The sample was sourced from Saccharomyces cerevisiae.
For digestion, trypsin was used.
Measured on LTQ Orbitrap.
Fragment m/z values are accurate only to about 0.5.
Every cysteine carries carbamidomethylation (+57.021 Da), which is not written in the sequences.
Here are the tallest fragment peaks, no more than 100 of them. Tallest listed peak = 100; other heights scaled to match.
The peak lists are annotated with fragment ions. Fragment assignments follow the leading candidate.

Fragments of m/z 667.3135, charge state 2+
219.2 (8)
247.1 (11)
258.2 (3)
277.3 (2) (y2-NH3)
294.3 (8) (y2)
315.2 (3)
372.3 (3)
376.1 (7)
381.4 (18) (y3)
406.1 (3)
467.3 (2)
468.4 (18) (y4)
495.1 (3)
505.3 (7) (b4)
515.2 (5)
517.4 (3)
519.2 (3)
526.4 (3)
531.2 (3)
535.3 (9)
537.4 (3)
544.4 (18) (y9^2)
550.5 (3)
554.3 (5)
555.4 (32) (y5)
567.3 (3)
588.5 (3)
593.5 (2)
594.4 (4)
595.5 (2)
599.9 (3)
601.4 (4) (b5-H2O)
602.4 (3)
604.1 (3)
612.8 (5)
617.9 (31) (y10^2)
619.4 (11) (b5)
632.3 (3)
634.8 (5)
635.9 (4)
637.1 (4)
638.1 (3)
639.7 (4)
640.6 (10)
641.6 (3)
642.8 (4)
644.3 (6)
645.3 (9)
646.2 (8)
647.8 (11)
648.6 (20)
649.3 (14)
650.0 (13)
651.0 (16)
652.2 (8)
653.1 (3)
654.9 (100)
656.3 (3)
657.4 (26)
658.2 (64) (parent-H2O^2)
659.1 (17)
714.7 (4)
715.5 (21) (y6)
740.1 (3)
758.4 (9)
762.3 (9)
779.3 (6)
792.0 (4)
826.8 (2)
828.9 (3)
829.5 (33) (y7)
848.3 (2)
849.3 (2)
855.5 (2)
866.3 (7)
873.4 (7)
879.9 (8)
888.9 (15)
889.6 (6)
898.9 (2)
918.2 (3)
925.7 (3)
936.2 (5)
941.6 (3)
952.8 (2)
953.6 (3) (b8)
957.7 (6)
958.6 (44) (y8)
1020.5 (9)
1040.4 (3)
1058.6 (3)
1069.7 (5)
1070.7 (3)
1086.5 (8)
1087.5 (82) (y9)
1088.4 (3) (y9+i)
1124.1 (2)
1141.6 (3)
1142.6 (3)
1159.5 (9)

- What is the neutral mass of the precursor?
  By the relation M = (m/z − 1.00728) × 2, M is 1332.612 Da.

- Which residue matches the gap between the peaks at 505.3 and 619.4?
  Gap of 114.1 observed, consistent with residue mass 114.0 for asparagine (N).

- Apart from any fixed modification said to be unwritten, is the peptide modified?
  Yes: a heavy SILAC label on R11.

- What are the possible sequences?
  #1 VFEENCSSSLR[Label:13C(6)] [99%]

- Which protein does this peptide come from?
  Calcium-transporting ATPase 2 (PMC1, P38929), residues 486 to 496.

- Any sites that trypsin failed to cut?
  There are none.